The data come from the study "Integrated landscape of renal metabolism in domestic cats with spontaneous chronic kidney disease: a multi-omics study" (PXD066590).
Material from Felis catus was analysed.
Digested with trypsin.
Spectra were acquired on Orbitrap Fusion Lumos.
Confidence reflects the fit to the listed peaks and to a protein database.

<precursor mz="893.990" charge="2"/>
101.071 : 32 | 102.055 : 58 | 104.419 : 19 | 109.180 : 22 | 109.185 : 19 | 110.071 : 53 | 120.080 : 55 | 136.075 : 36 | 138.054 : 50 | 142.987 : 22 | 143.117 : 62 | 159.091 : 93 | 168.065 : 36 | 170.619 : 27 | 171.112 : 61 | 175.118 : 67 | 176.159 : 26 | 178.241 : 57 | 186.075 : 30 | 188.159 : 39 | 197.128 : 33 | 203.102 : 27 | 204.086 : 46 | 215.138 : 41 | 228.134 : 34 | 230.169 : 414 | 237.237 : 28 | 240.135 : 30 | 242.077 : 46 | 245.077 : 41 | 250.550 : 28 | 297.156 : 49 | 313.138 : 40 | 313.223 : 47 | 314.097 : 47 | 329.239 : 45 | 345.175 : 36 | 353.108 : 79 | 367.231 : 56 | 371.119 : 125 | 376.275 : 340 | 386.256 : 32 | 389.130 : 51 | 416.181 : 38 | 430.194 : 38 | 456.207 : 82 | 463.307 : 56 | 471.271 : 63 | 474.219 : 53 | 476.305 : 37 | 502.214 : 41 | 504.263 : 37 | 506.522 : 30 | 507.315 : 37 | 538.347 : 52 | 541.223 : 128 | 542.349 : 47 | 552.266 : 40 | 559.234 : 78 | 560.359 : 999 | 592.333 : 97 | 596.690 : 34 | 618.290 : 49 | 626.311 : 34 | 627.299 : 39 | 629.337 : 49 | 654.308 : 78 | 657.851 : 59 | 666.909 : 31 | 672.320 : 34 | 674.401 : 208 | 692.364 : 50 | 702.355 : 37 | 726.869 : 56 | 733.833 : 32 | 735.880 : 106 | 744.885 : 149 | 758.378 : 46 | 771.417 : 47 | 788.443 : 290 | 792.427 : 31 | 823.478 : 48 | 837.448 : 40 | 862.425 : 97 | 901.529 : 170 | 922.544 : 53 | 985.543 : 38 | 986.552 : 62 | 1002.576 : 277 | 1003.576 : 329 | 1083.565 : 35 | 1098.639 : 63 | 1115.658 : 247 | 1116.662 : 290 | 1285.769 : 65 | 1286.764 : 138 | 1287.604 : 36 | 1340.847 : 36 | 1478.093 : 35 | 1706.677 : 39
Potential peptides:
- EDSGIGILTLNNPSK(tmt): 99%
Chemical formula: C74[13C]4H132N19[15N]O27; Theoretical neutral mass: 1785.9675 Da; Backbone bonds with an ion: 12 of 14; Protein: Ethylmalonyl-CoA decarboxylase (ECHDC1, A0ABI7XGP5); Protein positions: 60-74; Species: Felis catus; Order taken from the database: E1-D2, S3-G4
Peak annotations: a1 (102.055), int GI-CO (143.117), int GI (171.112), int LT-H2O (197.128), int LT (215.138), int LN (228.134), cleaved tag (230.169), b2 (245.077), b3-H2O (314.097), b4-H2O (371.119), y1 (376.275), b4 (389.130), y2 (463.307), a5 (474.219), b5 (502.214), b6-H2O (541.223), y3-H2O (542.349), b6 (559.234), y3 (560.359), b7-H2O (654.308), b7 (672.320), y4 (674.401), y5-NH3 (771.417), y5 (788.443), y6 (901.529), y7-NH3 (985.543), y7 (1002.576), y7 M+1 (1003.576), y8-NH3 (1098.639), y8 (1115.658), y8 M+1 (1116.662), y10 (1285.769)